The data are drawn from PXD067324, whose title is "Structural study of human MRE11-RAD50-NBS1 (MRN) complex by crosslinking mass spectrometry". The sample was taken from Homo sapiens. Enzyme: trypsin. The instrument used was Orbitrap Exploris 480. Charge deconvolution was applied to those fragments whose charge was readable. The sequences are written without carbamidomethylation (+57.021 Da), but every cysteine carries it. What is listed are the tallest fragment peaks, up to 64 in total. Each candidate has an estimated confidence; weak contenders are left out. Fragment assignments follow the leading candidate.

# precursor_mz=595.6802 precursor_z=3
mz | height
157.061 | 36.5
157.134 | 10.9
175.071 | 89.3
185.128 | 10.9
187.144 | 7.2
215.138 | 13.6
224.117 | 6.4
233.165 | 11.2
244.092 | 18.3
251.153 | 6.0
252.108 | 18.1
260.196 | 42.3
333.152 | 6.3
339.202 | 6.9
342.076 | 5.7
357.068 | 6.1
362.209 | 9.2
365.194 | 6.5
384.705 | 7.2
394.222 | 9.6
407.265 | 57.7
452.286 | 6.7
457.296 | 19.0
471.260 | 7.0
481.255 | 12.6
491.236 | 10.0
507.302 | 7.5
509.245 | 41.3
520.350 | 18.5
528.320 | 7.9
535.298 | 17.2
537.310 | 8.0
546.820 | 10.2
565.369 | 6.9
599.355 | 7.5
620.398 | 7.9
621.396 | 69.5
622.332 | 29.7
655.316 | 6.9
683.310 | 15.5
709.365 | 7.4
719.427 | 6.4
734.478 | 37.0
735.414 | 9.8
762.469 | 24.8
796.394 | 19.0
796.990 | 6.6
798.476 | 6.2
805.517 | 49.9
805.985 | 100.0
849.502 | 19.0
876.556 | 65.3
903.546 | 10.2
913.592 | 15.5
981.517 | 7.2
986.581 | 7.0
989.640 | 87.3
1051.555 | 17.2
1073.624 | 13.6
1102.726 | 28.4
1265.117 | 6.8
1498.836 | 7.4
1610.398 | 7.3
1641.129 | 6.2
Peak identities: 157.061 [b2-H2O] | 157.134 [int. LA-CO] | 175.071 [b2] | 185.128 [int. LA] | 187.144 [int. LT-CO] | 215.138 [int. LT] | 244.092 [b3-H2O] | 252.108 [int. NH] | 260.196 [y2] | 333.152 [b7-H2O²⁺] | 362.209 [int. TIF] | 365.194 [int. LNH] | 407.265 [y3] | 520.350 [y4] | 620.398 [y11²⁺] | 621.396 [y5] | 655.316 [a7] | 683.310 [b7] | 734.478 [y6] | 762.469 [y14²⁺] | 796.394 [b8] | 805.517 [y7] | 805.985 [y15²⁺] | 849.502 [y16²⁺] | 876.556 [y8] | 989.640 [y9] | 1051.555 [b11] | 1102.726 [y10]
Candidates, best first:
1. SSSGLNHILAALTIFLK (prob. 0.99)
Formula: C82H137N21O23
Precursor mass error: -0.5 ppm
Intensity explained: 71%
Bond coverage: 13 of 16
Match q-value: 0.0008
Species: Homo sapiens
Measured neutral mass: 1784.019 Da
Order not shown by the fragments: G4-N6, L16-K17